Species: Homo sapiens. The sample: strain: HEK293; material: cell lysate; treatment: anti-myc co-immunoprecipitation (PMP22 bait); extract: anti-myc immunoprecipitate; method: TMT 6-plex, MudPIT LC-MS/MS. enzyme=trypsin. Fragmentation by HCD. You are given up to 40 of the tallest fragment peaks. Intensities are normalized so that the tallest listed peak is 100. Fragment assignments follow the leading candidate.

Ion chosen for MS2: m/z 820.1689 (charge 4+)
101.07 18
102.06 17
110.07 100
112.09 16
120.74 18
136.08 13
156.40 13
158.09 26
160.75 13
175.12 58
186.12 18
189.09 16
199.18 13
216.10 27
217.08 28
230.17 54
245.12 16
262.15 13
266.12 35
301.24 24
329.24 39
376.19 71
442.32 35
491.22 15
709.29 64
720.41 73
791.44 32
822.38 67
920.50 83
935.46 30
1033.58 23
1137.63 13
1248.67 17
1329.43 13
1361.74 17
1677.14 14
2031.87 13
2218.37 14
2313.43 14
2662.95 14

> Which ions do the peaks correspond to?
175.12: y1 +R
262.15: y2 +S
376.19: y3 +N
491.22: y4 +D
709.29: y6 +SM
822.38: y7 +L
935.46: y8 +I
329.24: b1 +(tmt)-V
442.32: b2 +L
720.41: b4 +YD
791.44: b5 +A
920.50: b6 +E
1033.58: b7 +I
1248.67: b9 +SQ
1361.74: b10 +I
158.09: y1-17
245.12: y2-17
301.24: a1
189.09: internal TD-28
216.10: internal SQ
217.08: internal TD
266.12: internal HQ
101.07: imm. Q
102.06: imm. E
110.07: imm. H
112.09: imm. R-17
136.08: imm. Y
230.17: cleaved tag

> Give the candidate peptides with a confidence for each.
(tmt)-VLYDAEISQIHQSVTDTNVILSMDNSR (99%)

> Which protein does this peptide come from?
Keratin, type II cytoskeletal 2 epidermal (KRT2, P35908), residues 315 to 341.

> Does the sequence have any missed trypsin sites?
Missed sites: 0.

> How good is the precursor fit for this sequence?
Theory gives m/z 820.1698; the error is then -1.0 ppm.

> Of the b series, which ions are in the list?
b1, b2, b4, b5, b6, b7, b9 and b10.